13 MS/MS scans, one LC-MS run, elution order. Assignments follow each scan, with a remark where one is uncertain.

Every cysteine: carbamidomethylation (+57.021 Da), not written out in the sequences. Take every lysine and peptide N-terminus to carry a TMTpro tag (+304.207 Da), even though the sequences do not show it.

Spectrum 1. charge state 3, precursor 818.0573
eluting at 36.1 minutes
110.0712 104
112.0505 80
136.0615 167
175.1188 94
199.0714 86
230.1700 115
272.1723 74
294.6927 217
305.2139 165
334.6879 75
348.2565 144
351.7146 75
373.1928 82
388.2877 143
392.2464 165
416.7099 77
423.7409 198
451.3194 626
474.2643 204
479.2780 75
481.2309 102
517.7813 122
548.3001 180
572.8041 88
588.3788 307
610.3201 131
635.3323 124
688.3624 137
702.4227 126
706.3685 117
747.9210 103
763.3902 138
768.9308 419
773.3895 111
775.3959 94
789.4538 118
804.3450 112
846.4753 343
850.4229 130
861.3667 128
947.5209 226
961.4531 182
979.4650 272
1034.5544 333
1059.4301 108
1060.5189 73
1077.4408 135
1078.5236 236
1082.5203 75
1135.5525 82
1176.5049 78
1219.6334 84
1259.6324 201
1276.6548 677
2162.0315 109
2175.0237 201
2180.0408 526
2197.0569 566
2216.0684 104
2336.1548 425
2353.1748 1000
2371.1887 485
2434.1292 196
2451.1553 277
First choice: SSS[+79.9663]SAGSEVGGQSTGSNHK - leaning, 70%; or SSSS[+79.9663]AGSEVGGQSTGSNHK - doubtful, 30%
Matched peaks, assuming the first: y1 (451.32); y2 (588.38); y2^2 (294.69); y3 (702.42); y3^2 (351.71); y4 (789.45); y5 (846.48); y5^2 (423.74); y6 (947.52); y6^2 (474.26); y7 (1034.55); y7^2 (517.78); y9 (1219.63); y9^2 (610.32); y10 (1276.65); y11^2 (688.36); b1 (392.25); b2 (479.28); b5 (804.35); b6 (861.37); b8 (1077.44); b9 (1176.50); y8-H2O^2 (572.80); y10-NH3 (1259.63); b3-H3PO4 (548.30); b4-H3PO4 (635.33); b5-H3PO4 (706.37); b6-H3PO4 (763.39); b7-H3PO4 (850.42); b8-H3PO4 (979.47); b8-H2O (1059.43); b9-H3PO4 (1078.52); b10-H3PO4 (1135.55); H immonium (110.07); whole tag (305.21)

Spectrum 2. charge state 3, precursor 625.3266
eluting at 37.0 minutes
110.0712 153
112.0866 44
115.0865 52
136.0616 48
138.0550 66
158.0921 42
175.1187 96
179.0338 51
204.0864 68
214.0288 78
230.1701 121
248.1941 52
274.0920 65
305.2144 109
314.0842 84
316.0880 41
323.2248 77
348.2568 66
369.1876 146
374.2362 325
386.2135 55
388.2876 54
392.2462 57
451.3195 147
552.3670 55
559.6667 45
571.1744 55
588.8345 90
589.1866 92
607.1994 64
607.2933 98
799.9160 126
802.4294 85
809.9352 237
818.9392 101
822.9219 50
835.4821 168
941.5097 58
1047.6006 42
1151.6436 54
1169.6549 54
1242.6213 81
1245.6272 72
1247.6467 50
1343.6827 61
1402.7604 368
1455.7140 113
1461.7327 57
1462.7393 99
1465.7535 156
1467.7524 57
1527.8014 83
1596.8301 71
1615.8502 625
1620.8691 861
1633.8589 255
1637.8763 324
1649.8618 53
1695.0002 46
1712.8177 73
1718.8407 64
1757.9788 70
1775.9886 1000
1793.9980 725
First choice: S[+79.9663]PEQGRPSAEK - fairly confident, 90%
Intensity explained: 11%; Protein: Family with sequence similarity 117, member B (Fam117b, F1M8D5); Location: 175-185; Protein's organism: Rattus norvegicus; Residues the ladder does not order: P2-E3, Q4-R6, P7-E10
Matched peaks: y1 (451.32); y5 (835.48); y8^2 (588.83); y10 (1402.76); b6-H3PO4 (941.51); R-NH3 immonium (112.09); whole tag (305.21)

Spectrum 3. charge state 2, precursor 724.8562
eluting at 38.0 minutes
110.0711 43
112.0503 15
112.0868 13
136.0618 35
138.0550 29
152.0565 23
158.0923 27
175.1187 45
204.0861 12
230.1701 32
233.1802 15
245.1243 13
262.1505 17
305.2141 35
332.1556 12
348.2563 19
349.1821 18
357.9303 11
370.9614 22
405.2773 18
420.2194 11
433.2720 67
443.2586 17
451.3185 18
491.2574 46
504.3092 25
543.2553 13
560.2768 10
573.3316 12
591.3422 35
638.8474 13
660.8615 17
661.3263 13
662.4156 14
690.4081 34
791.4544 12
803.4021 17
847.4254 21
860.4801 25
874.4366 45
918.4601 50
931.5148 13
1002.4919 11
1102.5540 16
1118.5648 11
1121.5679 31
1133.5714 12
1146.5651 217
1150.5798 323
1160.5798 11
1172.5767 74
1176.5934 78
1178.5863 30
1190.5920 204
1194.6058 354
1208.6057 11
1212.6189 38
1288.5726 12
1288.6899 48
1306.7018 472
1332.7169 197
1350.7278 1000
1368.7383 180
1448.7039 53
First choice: QASVTS[+79.9663]AASSR - fairly confident, 90%
Intensity explained: 15%; Protein: ubiquitinyl hydrolase 1 (Usp31, D3ZU27); Location: 794-804; Protein's organism: Rattus norvegicus; Residues the ladder does not order: none
Matched peaks: y1 (175.12); y2 (262.15); y3 (349.18); y4 (420.22); y5 (491.26); b1 (433.27); b2 (504.31); b3 (591.34); b4 (690.41); b5 (791.45); y1-NH3 (158.09); y2-NH3 (245.12); y3-NH3 (332.16); y6-H3PO4 (560.28); y7-H3PO4 (661.33); y9-H3PO4 (847.43); y10-H3PO4 (918.46); b3-H2O (573.33); b6-H3PO4 (860.48); b7-H3PO4 (931.51); a1 (405.28); a4 (662.42); prec (1448.70); R-NH3 immonium (112.09); whole tag (305.21)

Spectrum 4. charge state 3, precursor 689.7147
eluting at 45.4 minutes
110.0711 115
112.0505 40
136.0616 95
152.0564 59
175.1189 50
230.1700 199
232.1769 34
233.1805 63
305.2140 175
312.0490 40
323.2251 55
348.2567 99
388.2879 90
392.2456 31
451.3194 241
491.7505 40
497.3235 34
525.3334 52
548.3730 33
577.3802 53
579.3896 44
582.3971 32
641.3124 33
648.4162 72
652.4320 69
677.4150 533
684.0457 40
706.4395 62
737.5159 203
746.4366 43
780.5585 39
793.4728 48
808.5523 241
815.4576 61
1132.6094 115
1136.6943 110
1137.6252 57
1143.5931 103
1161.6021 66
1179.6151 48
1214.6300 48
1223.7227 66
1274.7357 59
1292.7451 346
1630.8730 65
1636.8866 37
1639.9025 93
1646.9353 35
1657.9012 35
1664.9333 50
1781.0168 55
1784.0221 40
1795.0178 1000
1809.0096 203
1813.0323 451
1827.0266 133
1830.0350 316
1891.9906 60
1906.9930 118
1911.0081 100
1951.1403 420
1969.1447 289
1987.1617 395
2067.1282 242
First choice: KAPSGSSS[+79.9663]PEK - confident, 98%
Intensity explained: 29%; Protein: Ankyrin 3 (Ank3, A0ABK0M8U1); Location: 2619-2629; Protein's organism: Rattus norvegicus; Residues the ladder does not order: P3-G5, P9-E10
Matched peaks: y1 (451.32); y3 (677.42); b1 (737.52); b2 (808.55); b5^2 (525.33); b6 (1136.69); b7 (1223.72); y4-H3PO4 (746.44); y9-H3PO4 (1161.60); b8-H3PO4 (1292.75); a2 (780.56); prec-NH3^3 (684.05); prec (2067.13); whole tag (305.21)

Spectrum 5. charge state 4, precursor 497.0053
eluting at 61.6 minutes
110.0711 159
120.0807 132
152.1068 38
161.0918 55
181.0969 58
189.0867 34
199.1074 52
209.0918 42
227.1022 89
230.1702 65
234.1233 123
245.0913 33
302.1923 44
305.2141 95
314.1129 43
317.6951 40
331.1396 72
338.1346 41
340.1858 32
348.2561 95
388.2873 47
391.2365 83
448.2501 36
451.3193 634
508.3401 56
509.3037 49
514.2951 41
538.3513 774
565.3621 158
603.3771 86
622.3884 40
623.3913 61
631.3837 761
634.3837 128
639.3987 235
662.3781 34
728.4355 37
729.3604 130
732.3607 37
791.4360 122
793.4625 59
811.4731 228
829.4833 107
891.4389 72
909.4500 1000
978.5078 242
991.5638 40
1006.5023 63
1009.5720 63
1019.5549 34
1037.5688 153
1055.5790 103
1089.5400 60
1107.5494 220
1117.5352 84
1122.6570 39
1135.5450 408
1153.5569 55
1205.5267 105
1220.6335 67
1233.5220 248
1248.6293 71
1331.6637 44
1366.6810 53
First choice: RST[+79.9663]PT[+79.9663]PELTSK - tentative, 60%; or RS[+79.9663]TPT[+79.9663]PELTSK - doubtful, 35%
Protein: SH3-containing GRB2-like protein 3-interacting protein 1 (Sgip1, P0DJJ3); Location: 178-188; Protein's organism: Rattus norvegicus
Matched peaks, assuming the first: y1 (451.32); y2 (538.35); y3 (639.40); b3 (729.36); b7 (1233.52); b3-H3PO4 (631.38); b4-H3PO4 (728.44); b5-H3PO4 (909.45); b6-H3PO4 (1006.50); b7-H3PO4 (1135.55); b8-H3PO4 (1248.63); a7 (1205.53); TS-CO internal (161.09); TS internal (189.09); PE-CO internal (199.11); PE-H2O internal (209.09); PE internal (227.10); PEL internal (340.19); whole tag (305.21)

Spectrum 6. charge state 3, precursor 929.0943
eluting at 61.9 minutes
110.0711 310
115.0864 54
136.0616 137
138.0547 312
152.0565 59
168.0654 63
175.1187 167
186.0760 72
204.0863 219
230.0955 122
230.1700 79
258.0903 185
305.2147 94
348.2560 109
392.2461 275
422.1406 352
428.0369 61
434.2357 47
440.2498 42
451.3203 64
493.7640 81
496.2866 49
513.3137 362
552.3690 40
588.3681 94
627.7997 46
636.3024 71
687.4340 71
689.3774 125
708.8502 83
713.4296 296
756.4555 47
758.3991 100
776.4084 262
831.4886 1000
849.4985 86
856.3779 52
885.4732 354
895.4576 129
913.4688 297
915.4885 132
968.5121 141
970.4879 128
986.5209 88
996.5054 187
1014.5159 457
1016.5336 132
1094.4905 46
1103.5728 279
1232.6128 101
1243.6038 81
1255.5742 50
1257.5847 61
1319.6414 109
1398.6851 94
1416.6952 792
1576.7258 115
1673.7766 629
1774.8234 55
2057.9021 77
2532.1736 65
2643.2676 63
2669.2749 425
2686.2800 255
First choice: SVS[+79.9663]ESHTPCPSESTSDTVPLQR - fairly confident, 85%; or SVSES[+79.9663]HTPCPSESTSDTVPLQR - doubtful, 10%
Intensity explained: 52%; Residues the ladder does not order: V2-H6, S15-D16, T17-V18, P19-Q21
Matched peaks, assuming the first: y1 (175.12); y4 (513.31); y6 (713.43); y8 (915.49); y9 (1016.53); y10 (1103.57); y11 (1232.61); y12 (1319.64); y13 (1416.70); y13^2 (708.85); y14 (1576.73); y15 (1673.78); y16 (1774.82); b1 (392.25); y4-NH3 (496.29); y13-H2O (1398.69); b4-H3PO4 (689.38); b5-H3PO4 (776.41); b5-H2O (856.38); b6-H3PO4 (913.47); b7-H3PO4 (1014.52); b7-H2O (1094.49); b9-H3PO4^2 (636.30); PC-CO internal (230.10); PC internal (258.09); H immonium (110.07); whole tag (305.21)

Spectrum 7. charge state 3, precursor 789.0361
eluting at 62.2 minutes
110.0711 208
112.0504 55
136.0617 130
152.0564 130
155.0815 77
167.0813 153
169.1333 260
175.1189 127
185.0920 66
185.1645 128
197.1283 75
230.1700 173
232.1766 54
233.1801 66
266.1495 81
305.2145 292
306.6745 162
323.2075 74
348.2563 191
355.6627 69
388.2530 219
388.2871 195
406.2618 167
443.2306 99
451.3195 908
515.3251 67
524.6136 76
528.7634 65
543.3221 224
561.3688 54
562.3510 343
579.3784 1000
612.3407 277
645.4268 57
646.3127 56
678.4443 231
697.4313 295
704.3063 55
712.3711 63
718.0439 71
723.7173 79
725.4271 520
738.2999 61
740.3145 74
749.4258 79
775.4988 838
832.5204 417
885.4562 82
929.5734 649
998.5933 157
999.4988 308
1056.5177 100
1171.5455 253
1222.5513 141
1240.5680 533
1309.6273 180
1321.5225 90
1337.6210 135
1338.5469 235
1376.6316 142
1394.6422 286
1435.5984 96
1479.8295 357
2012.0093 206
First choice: THS[+79.9663]LCNGDS[+79.9663]PGPVQK - confident, 99%
Intensity explained: 64%; Protein: Kazrin (Kazn, Q5FWS6); Location: 349-363; Protein's organism: Rattus norvegicus; Residues the ladder does not order: L4-S9
Matched peaks: y1 (451.32); y2 (579.38); y3 (678.44); y4 (775.50); y4^2 (388.25); y5 (832.52); y6 (929.57); b1 (406.26); b2 (543.32); b3^2 (355.66); y2-H2O (561.37); y2-NH3 (562.35); y7-H3PO4 (998.59); b3-H3PO4 (612.34); b3-H3PO4^2 (306.67); b4-H3PO4 (725.43); b5-H3PO4 (885.46); b5-H3PO4^2 (443.23); b6-H3PO4 (999.50); b7-H3PO4 (1056.52); b7-H3PO4^2 (528.76); b8-H3PO4 (1171.55); b9-H3PO4 (1338.55); b10-H3PO4 (1435.60); a2 (515.33); PG internal (155.08); PV-CO internal (169.13); PV internal (197.13); H immonium (110.07); whole tag (305.21)

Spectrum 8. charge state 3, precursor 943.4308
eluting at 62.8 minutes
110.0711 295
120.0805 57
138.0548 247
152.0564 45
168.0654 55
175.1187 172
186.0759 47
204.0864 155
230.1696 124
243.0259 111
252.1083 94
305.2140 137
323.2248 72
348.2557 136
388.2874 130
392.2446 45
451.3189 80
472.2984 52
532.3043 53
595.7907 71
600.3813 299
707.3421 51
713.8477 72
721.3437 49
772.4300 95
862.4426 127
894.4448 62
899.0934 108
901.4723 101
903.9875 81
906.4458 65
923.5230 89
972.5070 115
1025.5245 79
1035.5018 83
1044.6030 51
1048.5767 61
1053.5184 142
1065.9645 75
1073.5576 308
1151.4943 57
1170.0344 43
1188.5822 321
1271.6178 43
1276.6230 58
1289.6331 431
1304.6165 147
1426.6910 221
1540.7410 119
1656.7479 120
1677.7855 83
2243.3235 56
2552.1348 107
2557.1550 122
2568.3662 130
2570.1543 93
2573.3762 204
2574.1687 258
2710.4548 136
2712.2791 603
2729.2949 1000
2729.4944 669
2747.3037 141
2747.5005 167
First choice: SAS[+79.9663]TESGFHNHTDTAEGDVLAAAR - leaning, 70%; or SAST[+79.9663]ESGFHNHTDTAEGDVLAAAR - doubtful, 15%; or SASTES[+79.9663]GFHNHTDTAEGDVLAAAR - doubtful, 10%
Protein: Amyloid-beta A4 precursor protein-binding family A member 1 (Apba1, O35430); Location: 79-102; Protein's organism: Rattus norvegicus
Matched peaks, assuming the first: y1 (175.12); y6 (600.38); y8 (772.43); y9 (901.47); y10 (972.51); y11 (1073.56); y12 (1188.58); y13 (1289.63); y14 (1426.69); y14^2 (713.85); y15 (1540.74); y16 (1677.79); b1 (392.24); b8 (1151.49); y13-H2O (1271.62); y23-H3PO4^2 (1170.03); b3-H3PO4 (532.30); b7-H3PO4 (906.45); b8-H3PO4 (1053.52); b9-H3PO4^2 (595.79); b10-H3PO4 (1304.62); b11-H3PO4^2 (721.34); b18-H3PO4^2 (1065.96); H immonium (110.07); F immonium (120.08); whole tag (305.21)

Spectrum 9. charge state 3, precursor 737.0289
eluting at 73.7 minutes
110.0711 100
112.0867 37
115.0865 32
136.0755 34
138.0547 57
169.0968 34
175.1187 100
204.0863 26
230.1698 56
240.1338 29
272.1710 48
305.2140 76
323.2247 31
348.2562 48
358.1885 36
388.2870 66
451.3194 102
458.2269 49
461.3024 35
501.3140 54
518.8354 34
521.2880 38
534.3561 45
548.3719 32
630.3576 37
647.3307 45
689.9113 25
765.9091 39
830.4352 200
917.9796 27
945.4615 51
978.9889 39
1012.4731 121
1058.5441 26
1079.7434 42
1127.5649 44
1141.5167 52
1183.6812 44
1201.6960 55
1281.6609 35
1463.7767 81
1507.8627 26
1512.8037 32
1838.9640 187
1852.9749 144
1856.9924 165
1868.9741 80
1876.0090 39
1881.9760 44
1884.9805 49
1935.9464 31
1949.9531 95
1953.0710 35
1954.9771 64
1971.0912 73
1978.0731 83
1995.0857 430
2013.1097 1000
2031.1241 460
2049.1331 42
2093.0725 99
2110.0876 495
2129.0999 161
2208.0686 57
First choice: RS[+79.9663]SIRS[+79.9663]IDAEELGVGR - tentative, 45%; or RSS[+79.9663]IRS[+79.9663]IDAEELGVGR - doubtful, 35%; or RS[+79.9663]S[+79.9663]IRSIDAEELGVGR - doubtful, 10%
Protein: Small G protein signaling modulator 2 (Sgsm2, A0A0U1RS33); Location: 397-412; Protein's organism: Rattus norvegicus
Matched peaks, assuming the first: y1 (175.12); y5 (501.31); y6 (630.36); y8 (830.44); y9 (945.46); y10 (1058.54); y11-H3PO4 (1127.56); b8-H3PO4 (1281.66); R-NH3 immonium (112.09); whole tag (305.21)

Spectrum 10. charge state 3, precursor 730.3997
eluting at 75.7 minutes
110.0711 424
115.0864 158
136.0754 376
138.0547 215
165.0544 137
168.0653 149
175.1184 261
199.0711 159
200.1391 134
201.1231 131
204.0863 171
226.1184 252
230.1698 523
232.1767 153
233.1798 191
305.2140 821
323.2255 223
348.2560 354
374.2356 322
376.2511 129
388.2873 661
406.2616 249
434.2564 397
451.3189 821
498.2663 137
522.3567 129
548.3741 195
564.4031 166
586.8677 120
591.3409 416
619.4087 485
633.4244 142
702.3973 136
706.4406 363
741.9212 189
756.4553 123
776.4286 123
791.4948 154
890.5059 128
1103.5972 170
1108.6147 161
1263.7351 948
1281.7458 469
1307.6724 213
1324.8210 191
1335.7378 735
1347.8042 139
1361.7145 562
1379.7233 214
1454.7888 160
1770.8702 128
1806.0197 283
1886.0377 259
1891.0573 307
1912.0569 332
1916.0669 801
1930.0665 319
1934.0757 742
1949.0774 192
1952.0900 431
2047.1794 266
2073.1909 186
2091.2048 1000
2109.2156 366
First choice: EY[+79.9663]TSWKSPAK - doubtful, 35%; or EYT[+79.9663]SWKSPAK - doubtful, 30%; or EYTS[+79.9663]WKSPAK - doubtful, 25%
Protein: Dystrobrevin, alpha (Dtna, A0A8I6AQU5); Location: 288-297; Protein's organism: Rattus norvegicus
Matched peaks, assuming the first: y1 (451.32); y2 (522.36); y3 (619.41); y4 (706.44); y6 (1324.82); b1 (434.26); a1 (406.26); Y immonium (136.08); whole tag (305.21)

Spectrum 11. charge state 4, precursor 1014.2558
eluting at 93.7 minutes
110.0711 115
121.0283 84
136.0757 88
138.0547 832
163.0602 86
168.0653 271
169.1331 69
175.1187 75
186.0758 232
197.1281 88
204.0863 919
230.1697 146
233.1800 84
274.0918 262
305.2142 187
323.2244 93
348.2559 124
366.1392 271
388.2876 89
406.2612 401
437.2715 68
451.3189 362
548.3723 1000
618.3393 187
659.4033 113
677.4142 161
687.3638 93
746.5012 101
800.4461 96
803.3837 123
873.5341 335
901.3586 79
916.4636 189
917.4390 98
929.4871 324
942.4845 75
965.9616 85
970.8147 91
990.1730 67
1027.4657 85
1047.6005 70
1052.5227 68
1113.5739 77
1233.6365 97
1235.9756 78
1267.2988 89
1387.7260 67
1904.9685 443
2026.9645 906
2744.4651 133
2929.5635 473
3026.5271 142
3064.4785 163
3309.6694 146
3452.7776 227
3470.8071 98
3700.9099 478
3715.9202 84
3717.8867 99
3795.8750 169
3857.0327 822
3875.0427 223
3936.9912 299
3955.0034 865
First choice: TPDS[+79.9663]LEPSPLKES[+79.9663]PCRDSLESSPVEPK - fairly confident, 85%; or something unlisted - doubtful, 15%
Intensity explained: 31%; Residues the ladder does not order: P2-D3, S4-E6, P7-S13, P14-E20, P23-V24
Matched peaks: y1 (451.32); y2 (548.37); y3 (677.41); y5 (873.53); y5^2 (437.27); y7 (1047.60); y14 (1904.97); b1 (406.26); b3 (618.34); b6 (1027.47); y3-H2O (659.40); y21-H3PO4 (2929.56); b4-H3PO4 (687.36); b5-H3PO4 (800.45); b6-H3PO4 (929.49); b8-H3PO4 (1113.57); whole tag (305.21)

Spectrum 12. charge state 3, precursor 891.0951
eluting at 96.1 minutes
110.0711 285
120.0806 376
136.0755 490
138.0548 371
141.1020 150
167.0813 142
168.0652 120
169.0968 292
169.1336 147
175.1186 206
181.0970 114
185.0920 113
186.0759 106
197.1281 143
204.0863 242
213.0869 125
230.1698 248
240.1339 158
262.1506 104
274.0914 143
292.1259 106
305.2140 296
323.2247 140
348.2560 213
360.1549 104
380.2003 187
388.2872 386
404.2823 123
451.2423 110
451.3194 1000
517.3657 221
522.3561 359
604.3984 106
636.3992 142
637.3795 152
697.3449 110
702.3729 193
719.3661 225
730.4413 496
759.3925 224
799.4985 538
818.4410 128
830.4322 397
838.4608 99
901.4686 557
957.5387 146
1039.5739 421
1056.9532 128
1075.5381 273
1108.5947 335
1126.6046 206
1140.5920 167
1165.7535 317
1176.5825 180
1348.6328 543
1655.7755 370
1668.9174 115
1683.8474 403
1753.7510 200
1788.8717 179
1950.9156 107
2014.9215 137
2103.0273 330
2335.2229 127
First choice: VISGS[+79.9663]PPDSVGDTGAEVTENISR - confident, 98%
Intensity explained: 23%; Protein: Synemin (Synm, G3V9G5); Location: 1365-1387; Protein's organism: Rattus norvegicus; Residues the ladder does not order: G4-V10, G11-D12, G14-E16, T18-I21
Matched peaks: y1 (175.12); y2 (262.15); y6 (719.37); y7 (818.44); y10 (1075.54); y11 (1176.58); y13 (1348.63); b1 (404.28); b2 (517.37); b3 (604.40); b5-H3PO4 (730.44); b8-H3PO4 (1039.57); b9-H3PO4 (1126.60); whole tag (305.21)

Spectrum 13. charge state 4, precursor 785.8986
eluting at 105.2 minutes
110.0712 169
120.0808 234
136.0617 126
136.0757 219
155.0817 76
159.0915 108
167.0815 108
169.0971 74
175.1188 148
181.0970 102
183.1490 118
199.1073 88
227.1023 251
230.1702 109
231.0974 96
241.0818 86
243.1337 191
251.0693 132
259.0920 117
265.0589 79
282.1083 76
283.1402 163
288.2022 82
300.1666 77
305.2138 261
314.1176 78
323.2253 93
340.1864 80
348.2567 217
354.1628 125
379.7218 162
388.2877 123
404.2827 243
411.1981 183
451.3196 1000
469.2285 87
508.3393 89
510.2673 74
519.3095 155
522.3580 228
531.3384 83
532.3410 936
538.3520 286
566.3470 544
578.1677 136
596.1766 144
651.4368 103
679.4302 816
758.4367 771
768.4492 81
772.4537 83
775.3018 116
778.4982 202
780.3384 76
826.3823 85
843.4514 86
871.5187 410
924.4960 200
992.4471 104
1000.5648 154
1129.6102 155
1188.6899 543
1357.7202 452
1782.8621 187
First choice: VQPEIEELDPS[+79.9663]PSM[+15.9949]PGQQVLDK - leaning, 75%; or VQPEIEELDPSPS[+79.9663]M[+15.9949]PGQQVLDK - doubtful, 20%
Protein: Synaptotagmin-5 (Syt5, P47861); Location: 85-106; Protein's organism: Rattus norvegicus
Matched peaks, assuming the first: y1 (451.32); y2 (566.35); y3 (679.43); y4 (778.50); y8 (1188.69); b1 (404.28); b2 (532.34); b4 (758.44); b5 (871.52); b6 (1000.56); b7 (1129.61); b9 (1357.72); y13-H3PO4^2 (843.45); PG internal (155.08); PE-CO internal (199.11); PE internal (227.10); EE-CO internal (231.10); EE-H2O internal (241.08); EI internal (243.13); EE internal (259.09); PS[+79.9663] internal (265.06); PGQ internal (283.14); PEI internal (340.19); PGQQ internal (411.20); PEIE internal (469.23); PGQQV internal (510.27); PS[+79.9663]PSM[+15.9949] internal (596.18); whole tag (305.21)

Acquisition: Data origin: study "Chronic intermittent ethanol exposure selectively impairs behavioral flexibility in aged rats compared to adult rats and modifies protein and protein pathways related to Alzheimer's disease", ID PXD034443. Species sampled: Rattus norvegicus. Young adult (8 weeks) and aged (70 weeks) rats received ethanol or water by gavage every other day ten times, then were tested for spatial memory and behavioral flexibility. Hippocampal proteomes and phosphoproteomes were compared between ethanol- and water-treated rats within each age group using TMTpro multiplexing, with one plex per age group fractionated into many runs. Sample details: material: hippocampus; time: aged (70 weeks old at start); extract: phosphopeptide enrichment; tmt mix: ethanol gavage and water gavage rats; fraction: 4. enzyme=trypsin. The peptides were measured on Q Exactive HF.